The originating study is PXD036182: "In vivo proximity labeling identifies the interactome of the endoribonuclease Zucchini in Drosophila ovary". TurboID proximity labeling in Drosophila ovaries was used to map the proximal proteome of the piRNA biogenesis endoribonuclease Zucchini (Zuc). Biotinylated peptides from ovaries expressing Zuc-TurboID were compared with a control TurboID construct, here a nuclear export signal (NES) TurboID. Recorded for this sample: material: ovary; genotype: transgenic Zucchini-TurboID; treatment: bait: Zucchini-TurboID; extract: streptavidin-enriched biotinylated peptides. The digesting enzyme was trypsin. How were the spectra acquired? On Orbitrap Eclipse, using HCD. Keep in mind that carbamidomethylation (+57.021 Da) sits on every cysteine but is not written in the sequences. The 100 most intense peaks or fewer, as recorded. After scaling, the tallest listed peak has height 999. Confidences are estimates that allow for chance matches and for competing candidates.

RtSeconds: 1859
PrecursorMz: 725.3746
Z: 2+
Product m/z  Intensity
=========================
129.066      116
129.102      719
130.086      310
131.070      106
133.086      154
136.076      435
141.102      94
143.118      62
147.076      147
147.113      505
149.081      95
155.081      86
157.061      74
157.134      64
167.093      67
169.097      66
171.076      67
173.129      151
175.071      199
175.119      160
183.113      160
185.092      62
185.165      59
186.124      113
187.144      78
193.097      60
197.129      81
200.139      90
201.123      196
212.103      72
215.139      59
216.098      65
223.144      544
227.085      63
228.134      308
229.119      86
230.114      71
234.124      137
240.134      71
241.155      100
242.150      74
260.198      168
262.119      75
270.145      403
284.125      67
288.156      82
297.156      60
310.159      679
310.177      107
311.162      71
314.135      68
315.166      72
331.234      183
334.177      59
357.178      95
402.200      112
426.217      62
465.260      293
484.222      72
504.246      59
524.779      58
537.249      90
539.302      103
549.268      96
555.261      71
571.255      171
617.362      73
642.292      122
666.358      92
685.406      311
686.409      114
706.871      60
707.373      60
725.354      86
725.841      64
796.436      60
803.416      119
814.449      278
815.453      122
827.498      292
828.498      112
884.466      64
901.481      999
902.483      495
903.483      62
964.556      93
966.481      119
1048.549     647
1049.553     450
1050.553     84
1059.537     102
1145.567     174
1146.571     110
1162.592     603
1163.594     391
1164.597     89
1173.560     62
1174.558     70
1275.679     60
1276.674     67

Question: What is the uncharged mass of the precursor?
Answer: Neutral mass: 1448.735 Da; formula: (m/z − 1.00728) × 2.

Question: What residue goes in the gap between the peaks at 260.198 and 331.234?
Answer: Observed 71.036, residue mass 71.037, matched to alanine (A).

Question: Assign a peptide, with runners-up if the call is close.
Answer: SSLNFSEK[Biotin]AIK
Confidence: 90%

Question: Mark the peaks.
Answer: 901.48 is y6+ | 129.10 is y1-H2O+ | 1048.55 is y7+ | 1162.59 is y8+ | 147.11 is y1+ | 902.48 is y6+ isotope | 1049.55 is y7+ isotope | 270.15 is b3-H2O+ | 1163.59 is y8+ isotope | 685.41 is y4+ | 130.09 is y1-NH3+ | 814.45 is y5+ | 175.07 is b2+ | 331.23 is y3+ | 1145.57 is y8-NH3+ | 571.26 is int SEK[Biotin] | 260.20 is y2+ | 147.08 is a2+ | 642.29 is int SEK[Biotin]A | 815.45 is y5+ isotope | 686.41 is y4+ isotope | 402.20 is b4+ | 1146.57 is y8-NH3+ isotope | 539.30 is int K[Biotin]AI | 549.27 is b5+ | 537.25 is int EK[Biotin]A-H2O | 1164.60 is y8+ 2nd isotope | 1050.55 is y7+ 2nd isotope | 288.16 is b3+ | 157.06 is b2-H2O+ | 315.17 is int SLN | 555.26 is int EK[Biotin]A | 1276.67 is y9+ isotope | 903.48 is y6+ 2nd isotope | 297.16 is int SLN-H2O | 796.44 is y5-H2O+ | 1275.68 is y9+ | 524.78 is y7++

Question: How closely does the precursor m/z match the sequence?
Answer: From the calculated m/z, 725.3740, an error of +0.9 ppm follows.

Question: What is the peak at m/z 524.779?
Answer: The peak at m/z 524.779 is y7++: the last 7 residues (FSEKAIK), charge 2+.

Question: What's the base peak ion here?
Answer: Identity of m/z 901.481: y6+ - the last 6 residues (SEKAIK), charge 1+.